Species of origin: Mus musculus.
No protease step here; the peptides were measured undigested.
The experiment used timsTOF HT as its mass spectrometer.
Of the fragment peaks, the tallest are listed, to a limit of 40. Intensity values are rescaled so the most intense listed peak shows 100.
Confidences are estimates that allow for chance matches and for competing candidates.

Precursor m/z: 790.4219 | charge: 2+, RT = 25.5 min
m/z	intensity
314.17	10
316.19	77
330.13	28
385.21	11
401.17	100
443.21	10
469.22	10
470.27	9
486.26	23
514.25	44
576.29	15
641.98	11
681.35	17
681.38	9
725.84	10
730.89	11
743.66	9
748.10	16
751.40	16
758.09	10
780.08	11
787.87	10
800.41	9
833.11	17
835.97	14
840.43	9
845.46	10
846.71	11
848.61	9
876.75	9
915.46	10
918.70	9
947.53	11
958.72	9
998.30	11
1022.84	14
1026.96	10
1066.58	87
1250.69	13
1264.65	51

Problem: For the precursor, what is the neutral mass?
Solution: 1578.829 Da, obtained as 2 × (m/z − 1.00728).

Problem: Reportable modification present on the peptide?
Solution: The answer is no.

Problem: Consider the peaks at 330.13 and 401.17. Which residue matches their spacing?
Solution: They sit 71.04 apart, and that matches alanine (A) (residue mass 71.04).

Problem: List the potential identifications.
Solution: AEEALPGRTEPIPVT (0.99)

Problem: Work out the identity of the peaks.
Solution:
* 316.19 = y3
* 330.13 = b3
* 401.17 = b4
* 443.21 = EEAL internal
* 486.26 = a5
* 514.25 = b5
* 576.29 = b11++
* 681.35 = b13++
* 681.38 = y13-H2O++
* 730.89 = b14++
* 1066.58 = y10
* 1250.69 = y12
* 1264.65 = b12

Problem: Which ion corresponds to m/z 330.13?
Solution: The m/z 330.13 peak is b3, meaning the first 3 residues (AEE), charge 1+.

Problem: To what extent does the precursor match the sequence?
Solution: That is an error of +2.5 ppm, since the calculated m/z is 790.4199.